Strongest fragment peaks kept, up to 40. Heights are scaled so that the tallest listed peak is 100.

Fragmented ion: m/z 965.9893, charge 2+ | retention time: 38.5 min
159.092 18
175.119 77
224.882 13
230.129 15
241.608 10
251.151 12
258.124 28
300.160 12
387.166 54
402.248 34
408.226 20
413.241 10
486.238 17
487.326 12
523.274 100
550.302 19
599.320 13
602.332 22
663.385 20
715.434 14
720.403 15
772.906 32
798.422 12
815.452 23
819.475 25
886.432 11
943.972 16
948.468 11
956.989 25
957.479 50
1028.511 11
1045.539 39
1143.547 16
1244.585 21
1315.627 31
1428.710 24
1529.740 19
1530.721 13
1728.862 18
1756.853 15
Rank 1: WAEVLATDTEGRAEQVR
Conf.: 99%
Modifications: none | Calculated monoisotopic mass: 1929.9545 Da | Error: +5.0 ppm | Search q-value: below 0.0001 | Order taken from the database: W1-A2, A6-D8, T9-E10, G11-R12, A13-E14, Q15-V16
Fragment assignments: y9^2 at 523.274, y1 at 175.119, b3 at 387.166, prec-NH3^2 at 957.479, y9 at 1045.539, y3 at 402.248, y14^2 at 772.906, y12-NH3 at 1315.627, b2 at 258.124, prec-H2O^2 at 956.989, y13-NH3 at 1428.710, y7 at 815.452, y5 at 602.332, y11-NH3 at 1244.585, b14 at 1529.740, imm W at 159.092, a16 at 1728.862, b4 at 486.238, y10-NH3 at 1143.547, a2 at 230.129, b16 at 1756.853, b5 at 599.320, y7-NH3 at 798.422, b8 at 886.432, y9-NH3 at 1028.511, int. AEVL at 413.241

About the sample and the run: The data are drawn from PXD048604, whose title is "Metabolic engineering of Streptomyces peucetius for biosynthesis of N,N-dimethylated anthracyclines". The sample originates from Streptomyces peucetius subsp. caesius. Proteins were digested with trypsin. MS/MS on Q Exactive HF, fragmentation by HCD.